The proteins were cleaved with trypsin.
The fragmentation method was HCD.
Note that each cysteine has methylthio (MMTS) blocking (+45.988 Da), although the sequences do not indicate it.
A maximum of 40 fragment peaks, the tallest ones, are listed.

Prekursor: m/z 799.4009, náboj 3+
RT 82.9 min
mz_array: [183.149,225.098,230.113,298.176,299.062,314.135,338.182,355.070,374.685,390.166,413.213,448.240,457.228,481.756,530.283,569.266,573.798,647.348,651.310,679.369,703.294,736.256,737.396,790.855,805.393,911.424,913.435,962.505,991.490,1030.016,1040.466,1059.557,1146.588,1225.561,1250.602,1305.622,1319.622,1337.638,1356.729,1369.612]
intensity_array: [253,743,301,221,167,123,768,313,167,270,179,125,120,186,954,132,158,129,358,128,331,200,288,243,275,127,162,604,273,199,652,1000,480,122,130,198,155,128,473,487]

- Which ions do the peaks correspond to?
  * 1059.557 = y10
* 530.283 = y10++
* 338.182 = b3
* 225.098 = b2
* 1040.466 = b9
* 962.505 = y9
* 1146.588 = y11
* 1356.729 = y13
* 651.310 = b6
* 703.294 = int. PSEPYE
* 737.396 = y7
* 390.166 = int. EPY
* 298.176 = int. IPS
* 1030.016 = y19++
* 481.756 = y9++
* 413.213 = y3
* 374.685 = b7++
* 573.798 = y11++
* 1319.622 = b12-H2O
* 569.266 = b10++
* 1250.602 = b11
* 1337.638 = b12
* 911.424 = b8
* 314.135 = int. PSE

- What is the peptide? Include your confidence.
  {"SHIPSEPYEPISPPQGPAVHEK": "99%"}